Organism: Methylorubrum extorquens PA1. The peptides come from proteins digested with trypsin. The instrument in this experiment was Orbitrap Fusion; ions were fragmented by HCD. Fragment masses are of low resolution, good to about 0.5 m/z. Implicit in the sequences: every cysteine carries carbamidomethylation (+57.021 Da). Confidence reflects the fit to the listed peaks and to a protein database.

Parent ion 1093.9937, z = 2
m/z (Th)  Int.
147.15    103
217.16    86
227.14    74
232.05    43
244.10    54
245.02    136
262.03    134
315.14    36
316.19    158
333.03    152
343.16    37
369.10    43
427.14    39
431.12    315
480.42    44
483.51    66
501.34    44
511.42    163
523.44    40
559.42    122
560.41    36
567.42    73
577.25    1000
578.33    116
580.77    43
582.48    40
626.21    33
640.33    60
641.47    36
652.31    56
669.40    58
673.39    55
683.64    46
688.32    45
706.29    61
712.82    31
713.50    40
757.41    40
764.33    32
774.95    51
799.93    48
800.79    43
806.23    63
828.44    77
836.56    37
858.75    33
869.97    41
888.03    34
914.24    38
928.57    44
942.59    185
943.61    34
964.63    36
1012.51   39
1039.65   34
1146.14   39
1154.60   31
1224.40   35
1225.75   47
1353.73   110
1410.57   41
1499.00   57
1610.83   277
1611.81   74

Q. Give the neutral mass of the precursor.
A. Taking the proton mass 1.00728 off the m/z and then multiplying by 2 gives 2185.973 Da.

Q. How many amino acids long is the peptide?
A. 21 amino acid residues.

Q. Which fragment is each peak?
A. y1 at 147.15; b2-17 at 227.14; y2-17 at 245.02; y2 at 262.03; y3-17 at 316.19; y3 at 333.03; y4 at 480.42; b5 at 511.42; y5-18 at 559.42; y5 at 577.25; y5 M+1 at 578.33; b6 at 640.33; a7 at 669.40; y6-18 at 688.32; y6 at 706.29; b8 at 828.44; b9 at 942.59; b9 M+1 at 943.61; b10 at 1039.65; b11 at 1154.60; b12 at 1225.75; b13 at 1353.73; b14 at 1410.57; b16 at 1610.83; b16 M+1 at 1611.81

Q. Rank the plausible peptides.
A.
1) SRAPVEGMNPDAQGAEPFADQ: high

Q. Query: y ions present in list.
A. y1, y2, y3, y4, y5 and y6.

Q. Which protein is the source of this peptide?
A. Uncharacterized protein (KEC54_16480, A0AAX3WAP3), residues 338 to 358; the same sequence is also encoded elsewhere (other genes: 1).